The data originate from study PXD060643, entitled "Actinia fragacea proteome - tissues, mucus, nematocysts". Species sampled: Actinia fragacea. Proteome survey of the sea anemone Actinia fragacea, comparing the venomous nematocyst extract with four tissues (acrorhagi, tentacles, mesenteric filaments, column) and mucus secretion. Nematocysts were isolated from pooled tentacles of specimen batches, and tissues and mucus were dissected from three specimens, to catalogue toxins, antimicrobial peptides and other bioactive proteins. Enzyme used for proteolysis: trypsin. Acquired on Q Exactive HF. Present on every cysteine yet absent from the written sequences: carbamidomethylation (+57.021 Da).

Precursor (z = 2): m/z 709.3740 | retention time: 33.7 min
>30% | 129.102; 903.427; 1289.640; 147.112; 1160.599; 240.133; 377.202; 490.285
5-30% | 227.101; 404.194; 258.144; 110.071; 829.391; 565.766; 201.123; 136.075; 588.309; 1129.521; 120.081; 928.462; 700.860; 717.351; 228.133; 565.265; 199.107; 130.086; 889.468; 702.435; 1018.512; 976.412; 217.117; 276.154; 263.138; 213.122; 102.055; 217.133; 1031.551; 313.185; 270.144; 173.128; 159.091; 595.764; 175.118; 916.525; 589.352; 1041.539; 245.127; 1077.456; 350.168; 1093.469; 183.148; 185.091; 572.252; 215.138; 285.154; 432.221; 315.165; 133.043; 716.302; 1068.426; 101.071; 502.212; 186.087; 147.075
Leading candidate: KEEDDVLVLTEK
Match confidence: very high, 99%
Mods: none
Mass error: -0.9 ppm
Explained intensity: 43%
Backbone bonds with an ion: 10 of 11
Source protein: Protein disulfide-isomerase (LOC116295368, A0A6P8I2E5)
Peptide ends: one end was not made by the enzyme
Order taken from the database: D5-V6
Annotation: immonium E at 102.055 | y1-H2O at 129.102 | y1-NH3 at 130.086 | y1 at 147.112 | b2-H2O at 240.133 | b2 at 258.144 | y2 at 276.154 | y3 at 377.202 | y4 at 490.285 | b4 at 502.212 | y5 at 589.352 | prec-NH3++ at 700.860 | y6 at 702.435 | b6 at 716.302 | b7 at 829.391 | y8 at 916.525 | b8 at 928.462 | y9 at 1031.551 | b9 at 1041.539 | y10 at 1160.599 | y11 at 1289.640